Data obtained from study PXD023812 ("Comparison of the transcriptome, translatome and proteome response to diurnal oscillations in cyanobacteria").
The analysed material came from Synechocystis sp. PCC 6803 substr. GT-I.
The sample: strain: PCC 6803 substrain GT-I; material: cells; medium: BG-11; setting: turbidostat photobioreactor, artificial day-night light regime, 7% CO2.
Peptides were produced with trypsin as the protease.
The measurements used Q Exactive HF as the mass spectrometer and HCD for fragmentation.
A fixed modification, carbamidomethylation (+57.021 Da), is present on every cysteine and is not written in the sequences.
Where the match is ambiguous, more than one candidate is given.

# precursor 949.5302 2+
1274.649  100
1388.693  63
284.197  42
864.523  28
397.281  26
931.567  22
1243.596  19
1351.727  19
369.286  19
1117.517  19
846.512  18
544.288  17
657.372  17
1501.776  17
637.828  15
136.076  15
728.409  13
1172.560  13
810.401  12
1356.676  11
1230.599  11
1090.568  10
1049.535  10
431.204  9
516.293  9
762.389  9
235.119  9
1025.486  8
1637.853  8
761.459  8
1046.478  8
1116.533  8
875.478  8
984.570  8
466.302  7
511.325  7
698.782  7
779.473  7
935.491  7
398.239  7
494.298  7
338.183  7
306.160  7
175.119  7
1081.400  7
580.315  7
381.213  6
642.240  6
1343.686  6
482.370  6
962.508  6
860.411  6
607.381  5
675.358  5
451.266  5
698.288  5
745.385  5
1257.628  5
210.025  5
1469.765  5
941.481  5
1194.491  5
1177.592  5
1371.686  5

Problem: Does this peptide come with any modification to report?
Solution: No modifications to list.

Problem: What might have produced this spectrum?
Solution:
  LGLLINPQNQQVEIYR (0.99)

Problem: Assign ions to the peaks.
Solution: y1 = 175.12 | y2 = 338.18 | y3 = 451.27 | y4 = 580.32 | y7 = 935.49 | y8 = 1049.54 | y9 = 1177.59 | y10 = 1274.65 | y10²⁺ = 637.83 | y11 = 1388.69 | y12 = 1501.78 | b3 = 284.20 | b4 = 397.28 | y10-NH3 = 1257.63 | b6-NH3 = 607.38 | a4 = 369.29 | immonium Y = 136.08

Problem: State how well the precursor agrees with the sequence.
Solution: Referenced to the computed m/z of 949.5283, the error is +1.9 ppm.